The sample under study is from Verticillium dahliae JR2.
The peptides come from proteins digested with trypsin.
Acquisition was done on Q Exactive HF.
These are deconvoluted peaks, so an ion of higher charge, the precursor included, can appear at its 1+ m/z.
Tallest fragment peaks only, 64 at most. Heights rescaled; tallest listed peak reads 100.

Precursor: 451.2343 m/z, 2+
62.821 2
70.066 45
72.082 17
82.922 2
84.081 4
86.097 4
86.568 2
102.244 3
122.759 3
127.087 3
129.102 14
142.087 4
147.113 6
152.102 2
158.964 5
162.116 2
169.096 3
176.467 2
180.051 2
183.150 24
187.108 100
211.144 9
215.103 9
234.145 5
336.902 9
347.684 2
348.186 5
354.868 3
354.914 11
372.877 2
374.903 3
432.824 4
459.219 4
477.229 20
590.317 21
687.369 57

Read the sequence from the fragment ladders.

Precursor m/z 451.2343, charge 2+, neutral mass 900.454 Da.

The y series is read from the C-terminus and starts from water plus a proton (19.018):
y1 147.113: +128.095 = K
y2 234.145: +87.032 = S
y3 348.186: +114.041 = N
y4 477.229: +129.043 = E
y5 590.317: +113.088 = L/I
y6 687.369: +97.052 = P
Subtract the last y ion from the whole peptide (MH+): 214.09 = a gap that may be D + V (this step gives no order)

Putting the steps together: [214.09 Da]PLENSK. This is not a full sequence. Read L as L or I.

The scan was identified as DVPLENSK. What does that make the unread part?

214.09 Da is DV, whose residues add up to 214.095.
Its calculated mass is 900.455 Da, and the precursor gives 900.454.

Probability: 99%
Annotated peaks:
70.066 → immonium P
72.082 → immonium V
84.081 → immonium K-NH3
86.097 → immonium L/I
129.102 → y1-H2O
147.113 → y1
183.150 → PL-CO internal
187.108 → a2
211.144 → PL internal
215.103 → b2
234.145 → y2
348.186 → y3
459.219 → y4-H2O
477.229 → y4
590.317 → y5
687.369 → y6